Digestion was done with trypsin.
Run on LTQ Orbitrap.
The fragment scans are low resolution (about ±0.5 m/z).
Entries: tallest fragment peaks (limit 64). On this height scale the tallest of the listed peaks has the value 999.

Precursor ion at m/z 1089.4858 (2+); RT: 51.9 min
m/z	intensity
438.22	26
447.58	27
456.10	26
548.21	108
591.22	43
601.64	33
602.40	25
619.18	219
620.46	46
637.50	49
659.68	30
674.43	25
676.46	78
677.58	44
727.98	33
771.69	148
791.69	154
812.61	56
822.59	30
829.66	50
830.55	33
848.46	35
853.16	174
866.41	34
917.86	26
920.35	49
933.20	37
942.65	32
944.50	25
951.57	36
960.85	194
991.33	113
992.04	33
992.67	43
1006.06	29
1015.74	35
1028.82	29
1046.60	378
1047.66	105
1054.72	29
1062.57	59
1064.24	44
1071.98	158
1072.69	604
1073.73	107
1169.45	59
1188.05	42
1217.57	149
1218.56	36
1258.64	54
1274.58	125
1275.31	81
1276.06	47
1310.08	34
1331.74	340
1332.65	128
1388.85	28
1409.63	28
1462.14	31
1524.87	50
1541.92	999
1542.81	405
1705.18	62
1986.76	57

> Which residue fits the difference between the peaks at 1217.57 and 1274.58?
The separation is 57.01, consistent with glycine (G) at residue mass 57.02.

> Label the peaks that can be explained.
{"y4": 548.21, "y5 +Q": 676.46, "y6 +D": 791.69, "y7 +E": 920.35, "y8 +A": 991.33, "y10 +PE": 1217.57, "y11 +G": 1274.58, "y12 +G": 1331.74, "y14 +PL": 1541.92, "y14++": 771.69, "y15++ +Y": 853.16, "y17++ +SQ": 960.85, "b5": 637.50, "b12": 1258.64, "y14-NH3": 1524.87, "b4-H2O": 456.10, "b5-H2O": 619.18, "b5-NH3": 620.46, "b7-H2O": 829.66, "b9-NH3": 944.50, "y5 isotope": 677.58, "y10 isotope": 1218.56, "y12 isotope": 1332.65, "y14 isotope": 1542.81}

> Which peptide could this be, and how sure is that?
EESQYPLGGPEAEDQMLER
Reliability: 99%

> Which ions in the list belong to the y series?
y4, y5, y6, y7, y8, y10, y11, y12, y14, y15 and y17.

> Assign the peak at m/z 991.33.
It is y8 at m/z 991.33: the last 8 residues (AEDQMLER), charge 1+.

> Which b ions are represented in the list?
b5 and b12.